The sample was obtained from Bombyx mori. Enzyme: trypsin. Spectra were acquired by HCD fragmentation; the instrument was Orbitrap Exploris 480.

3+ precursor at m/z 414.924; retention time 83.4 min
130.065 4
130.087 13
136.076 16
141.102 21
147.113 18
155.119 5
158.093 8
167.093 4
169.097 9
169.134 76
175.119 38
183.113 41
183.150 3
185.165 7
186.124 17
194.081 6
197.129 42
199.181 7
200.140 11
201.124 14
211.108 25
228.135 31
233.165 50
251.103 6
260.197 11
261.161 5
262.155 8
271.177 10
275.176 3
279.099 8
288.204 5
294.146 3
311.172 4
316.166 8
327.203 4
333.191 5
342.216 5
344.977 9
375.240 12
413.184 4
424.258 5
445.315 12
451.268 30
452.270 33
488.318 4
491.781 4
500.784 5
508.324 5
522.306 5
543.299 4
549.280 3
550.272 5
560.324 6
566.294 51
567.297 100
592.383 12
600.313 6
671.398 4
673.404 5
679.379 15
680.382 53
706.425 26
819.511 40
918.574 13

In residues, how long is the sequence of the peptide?
10 residues long.

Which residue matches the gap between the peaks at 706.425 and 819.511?
The gap comes to 113.086. The residue that fits is leucine or isoleucine (L/I), residue mass 113.084.

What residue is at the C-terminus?
The residue is lysine (K).

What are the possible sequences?
LNPVINFK(cam)LK
Probability correct: 0.90

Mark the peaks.
819.511: y6, 228.135: b2, 706.425: y5, 211.108: b2-NH3, 147.113: y1, 918.574: y7, 130.087: y1-NH3, 592.383: y4, 445.315: y3, 200.140: a2, 260.197: y2, 560.324: internal-INFK(cam), 508.324: y8^2, 424.258: b4, 327.203: internal-VIN, 311.172: internal-NPV

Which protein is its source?
Apolipophorins (A0A8R2AHC4), residues 1194 to 1203 (shared; other genes: 2).